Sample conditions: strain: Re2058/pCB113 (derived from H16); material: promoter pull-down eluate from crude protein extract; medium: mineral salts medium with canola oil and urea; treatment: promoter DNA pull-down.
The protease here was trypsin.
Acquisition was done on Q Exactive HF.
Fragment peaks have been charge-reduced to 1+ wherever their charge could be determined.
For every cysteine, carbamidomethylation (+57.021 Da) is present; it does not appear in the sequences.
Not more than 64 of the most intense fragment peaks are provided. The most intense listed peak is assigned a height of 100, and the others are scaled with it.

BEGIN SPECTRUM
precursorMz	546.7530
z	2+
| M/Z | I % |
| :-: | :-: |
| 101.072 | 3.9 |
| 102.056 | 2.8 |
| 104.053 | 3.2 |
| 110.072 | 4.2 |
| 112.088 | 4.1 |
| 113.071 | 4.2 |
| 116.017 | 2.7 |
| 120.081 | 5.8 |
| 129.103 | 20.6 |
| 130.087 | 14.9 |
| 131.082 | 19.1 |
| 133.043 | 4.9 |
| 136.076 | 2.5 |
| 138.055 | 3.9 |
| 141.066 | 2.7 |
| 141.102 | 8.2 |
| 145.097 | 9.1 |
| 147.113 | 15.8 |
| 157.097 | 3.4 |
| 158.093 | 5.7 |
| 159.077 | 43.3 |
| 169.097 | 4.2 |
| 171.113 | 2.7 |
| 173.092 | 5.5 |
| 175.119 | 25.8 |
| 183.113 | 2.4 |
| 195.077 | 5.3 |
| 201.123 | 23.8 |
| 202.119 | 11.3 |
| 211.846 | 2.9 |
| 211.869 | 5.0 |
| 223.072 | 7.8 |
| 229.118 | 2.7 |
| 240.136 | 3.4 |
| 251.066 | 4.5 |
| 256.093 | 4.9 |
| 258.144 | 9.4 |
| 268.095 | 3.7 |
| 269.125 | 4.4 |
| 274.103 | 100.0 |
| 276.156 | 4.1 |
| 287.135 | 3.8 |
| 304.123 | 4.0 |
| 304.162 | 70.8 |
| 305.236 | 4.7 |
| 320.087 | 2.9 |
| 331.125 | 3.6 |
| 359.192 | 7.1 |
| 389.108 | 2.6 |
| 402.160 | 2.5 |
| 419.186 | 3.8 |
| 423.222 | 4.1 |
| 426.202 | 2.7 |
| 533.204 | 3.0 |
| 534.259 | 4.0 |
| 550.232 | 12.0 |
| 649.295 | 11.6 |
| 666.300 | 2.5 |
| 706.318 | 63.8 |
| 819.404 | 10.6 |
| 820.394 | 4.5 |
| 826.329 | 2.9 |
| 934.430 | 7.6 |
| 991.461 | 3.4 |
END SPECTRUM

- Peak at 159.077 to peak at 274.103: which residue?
  Gap of 115.026 observed, consistent with residue mass 115.027 for aspartate (D).

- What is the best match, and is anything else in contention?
  TGDIGVMDER
Certainty: confident, 99%

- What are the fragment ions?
  y1 (175.12); y2 (304.16); y3 (419.19); y4 (550.23); y5 (649.30); y6 (706.32); y7 (819.40); y8 (934.43); b2 (159.08); b3 (274.10); y1-17 (158.09); y2-17 (287.14); y3-17 (402.16); y4-17 (533.20); b2-18 (141.07); b3-18 (256.09); b5-18 (426.20); a2 (131.08); int GV-28 (129.10); int GV (157.10); int IG (171.11); int DI-28 (201.12); int DI (229.12); imm(E) (102.06); imm(M) (104.05); imm(R-17) (112.09)

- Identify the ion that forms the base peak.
  m/z 274.103 = b3; the first 3 residues (TGD), charge 1+.

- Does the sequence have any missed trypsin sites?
  No.

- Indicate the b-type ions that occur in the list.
  b2 and b3.

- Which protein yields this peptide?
  Long-chain-fatty-acid--CoA ligase (fadD3, Q0K6K9), residues 440 to 449.